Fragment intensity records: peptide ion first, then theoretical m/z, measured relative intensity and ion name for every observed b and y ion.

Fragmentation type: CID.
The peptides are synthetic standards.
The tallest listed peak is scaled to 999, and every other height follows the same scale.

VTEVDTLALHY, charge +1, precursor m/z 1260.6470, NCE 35
1079.573; 999 b10
829.430; 187 b8
942.514; 183 b9
717.393; 164 y6
503.261; 104 y4
931.488; 72 y8
832.420; 71 y7
432.224; 58 y3
616.345; 56 y5
758.393; 44 b7
1060.531; 37 y9
544.261; 20 b5
429.234; 19 b4
1161.579; 18 y10
645.309; 12 b6

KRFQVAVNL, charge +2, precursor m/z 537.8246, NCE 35
829.504; 999 b7
472.277; 822 b8(2+)
415.256; 492 b7(2+)
246.145; 396 y2
659.399; 379 b5
730.436; 367 b6
515.319; 343 y5
416.250; 252 y4
560.330; 137 b4
365.722; 112 b6(2+)
285.203; 98 b2
345.213; 74 y3
473.777; 54 y8(2+)
946.547; 50 y8
330.203; 41 b5(2+)
432.272; 35 b3
790.446; 35 y7
943.547; 26 b8
643.377; 12 y6

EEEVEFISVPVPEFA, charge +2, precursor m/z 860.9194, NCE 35
659.340; 999 y6
845.440; 671 y8
876.399; 510 b7
1062.499; 480 b9
463.219; 373 y4
958.524; 325 y9
763.314; 296 b6
758.408; 262 y7
1258.620; 231 b11
963.431; 194 b8
1105.593; 148 y10
616.246; 82 b5
1234.635; 44 y11
1484.716; 32 b13
487.203; 31 b4
388.135; 17 b3
562.287; 7 y5
1333.704; 6 y12
259.092; 5 b2
1159.552; 3 b10
366.166; 2 y3
1462.746; 1 y13
1355.673; 1 b12

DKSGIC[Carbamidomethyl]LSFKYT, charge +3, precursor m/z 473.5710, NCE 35
645.324; 999 y5
650.324; 776 b11(2+)
387.694; 730 b7(2+)
558.292; 606 y4
331.152; 547 b6(2+)
331.161; 547 b3
431.210; 531 b8(2+)
459.723; 464 y7(2+)
758.408; 346 y6
661.297; 344 b6
379.708; 310 y6(2+)
501.267; 290 b5
323.166; 257 y5(2+)
388.183; 226 b4
568.792; 213 b10(2+)
588.292; 198 y10(2+)
244.129; 155 b2
411.224; 140 y3
774.381; 126 b7
283.129; 63 y2
516.265; 49 y8(2+)
504.745; 27 b9(2+)
861.413; 22 b8
279.650; 8 y4(2+)
251.137; 8 b5(2+)
1008.482; 6 b9
1136.577; 5 b10
166.084; 4 b3(2+)
918.439; 3 y7
652.339; 2 y11(2+)

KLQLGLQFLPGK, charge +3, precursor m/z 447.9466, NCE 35
561.340; 999 y5
391.250; 800 b7(2+)
301.187; 525 y3
653.434; 408 b6
345.203; 345 y6(2+)
540.350; 297 b5
414.271; 236 y4
689.398; 214 y6
464.784; 204 b8(2+)
521.326; 193 b9(2+)
327.221; 191 b6(2+)
281.173; 135 y5(2+)
486.797; 133 y9(2+)
370.245; 133 b3
483.329; 125 b4
781.493; 112 b7
430.255; 102 y8(2+)
401.745; 61 y7(2+)
242.168; 51 b4(2+)
242.186; 51 b2
270.679; 33 b5(2+)
928.561; 30 b8
550.827; 25 y10(2+)
204.134; 18 y2
207.639; 15 y4(2+)
569.853; 12 b10(2+)
607.369; 8 y11(2+)
147.113; 6 y1
802.482; 6 y7
859.504; 3 y8
1041.646; 2 b9
151.097; 1 y3(2+)
972.588; 1 y9

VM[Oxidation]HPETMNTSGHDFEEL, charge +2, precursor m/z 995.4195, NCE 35
929.872; 999 b16(2+)
1606.669; 720 y14
865.351; 581 b15(2+)
872.368; 579 y15(2+)
800.830; 175 b14(2+)
727.295; 151 b13(2+)
1338.557; 147 b12
1148.485; 139 y10
945.885; 137 y16(2+)
1453.583; 124 b13
846.363; 124 y7
1380.574; 114 y12
933.395; 107 y8
384.170; 100 b3
956.396; 92 b8
842.354; 90 b7
1034.443; 88 y9
789.341; 85 y6
803.838; 80 y14(2+)
1743.728; 76 y15
1279.526; 74 y11
1144.476; 65 b10
1201.498; 65 b11
1509.616; 62 y13
1057.444; 59 b9
610.265; 48 b5
537.255; 34 y4
669.782; 28 b12(2+)
1600.652; 22 b14
711.313; 22 b6
652.282; 20 y5
755.312; 20 y13(2+)
529.226; 7 b9(2+)
1729.694; 6 b15
390.187; 5 y3
601.252; 5 b11(2+)
640.267; 4 y11(2+)
690.790; 3 y12(2+)
517.725; 2 y9(2+)
481.223; 1 b4

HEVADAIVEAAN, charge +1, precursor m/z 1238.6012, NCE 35
1106.548; 999 b11
1035.510; 585 b10
964.473; 371 b9
835.431; 272 b8
736.362; 256 b7
623.278; 67 b6
552.241; 58 b5
437.214; 10 b4
873.431; 7 y9
687.367; 6 y7
972.500; 6 y10
503.246; 4 y5
366.177; 4 b3
1101.542; 4 y11
802.394; 2 y8
404.178; 1 y4
616.330; 1 y6

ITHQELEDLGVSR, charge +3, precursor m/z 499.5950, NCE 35
418.241; 999 y4
540.272; 769 b9(2+)
483.730; 259 b8(2+)
531.325; 246 y5
568.783; 205 b10(2+)
426.217; 202 b7(2+)
361.219; 195 y3
361.695; 195 b6(2+)
646.352; 167 y6
966.453; 135 b8
262.151; 105 y2
618.317; 92 b11(2+)
609.299; 77 b5
851.426; 54 b7
722.383; 53 b6
775.394; 46 y7
661.833; 45 b12(2+)
266.166; 43 y5(2+)
323.680; 34 y6(2+)
444.743; 25 y8(2+)
388.201; 23 y7(2+)
641.823; 22 y11(2+)
573.293; 16 y10(2+)
175.119; 16 y1
692.347; 14 y12(2+)
352.198; 8 b3
480.257; 8 b4
305.153; 8 b5(2+)
215.139; 7 b2
509.264; 6 y9(2+)
1136.558; 5 b10
209.624; 5 y4(2+)
181.113; 3 y3(2+)
888.479; 2 y8
1079.537; 2 b9
1017.521; 1 y9

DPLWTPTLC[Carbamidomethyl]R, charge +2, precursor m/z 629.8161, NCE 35
747.382; 999 y6
646.334; 530 y5
512.250; 448 b4
933.461; 383 y7
613.298; 377 b5
326.171; 247 b3
572.303; 56 y9(2+)
523.776; 48 y8(2+)
924.483; 44 b8
467.234; 39 y7(2+)
213.087; 32 b2
1046.545; 32 y8
549.281; 31 y4
335.150; 25 y2
374.195; 14 y6(2+)
448.234; 14 y3
1084.513; 12 b9
1143.598; 9 y9
811.398; 8 b7
710.351; 7 b6

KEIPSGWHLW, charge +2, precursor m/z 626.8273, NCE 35
882.426; 999 y7
524.782; 908 b9(2+)
468.240; 595 b8(2+)
468.282; 595 b4
371.229; 384 b3
935.473; 288 b8
995.510; 176 y8
1124.552; 145 y9
318.181; 123 y2
798.414; 109 b7
455.240; 109 y3
258.145; 81 b2
1048.557; 63 b9
785.373; 46 y6
205.097; 42 y1
698.341; 36 y5
612.335; 33 b6
498.259; 28 y8(2+)
555.314; 22 b5
441.716; 21 y7(2+)
641.319; 12 y4
306.671; 5 b6(2+)
562.780; 3 y9(2+)
393.190; 1 y6(2+)

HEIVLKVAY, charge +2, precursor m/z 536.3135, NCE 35
445.777; 999 b8(2+)
805.518; 739 y7
267.109; 584 b2
410.258; 536 b7(2+)
592.345; 463 b5
692.434; 308 y6
479.261; 305 b4
593.366; 290 y5
720.440; 277 b6
934.561; 254 y8
380.193; 214 b3
819.509; 205 b7
182.081; 202 y1
253.118; 197 y2
480.282; 176 y4
890.546; 112 b8
352.187; 76 y3
360.724; 53 b6(2+)
240.134; 12 b4(2+)
346.721; 5 y6(2+)
297.186; 3 y5(2+)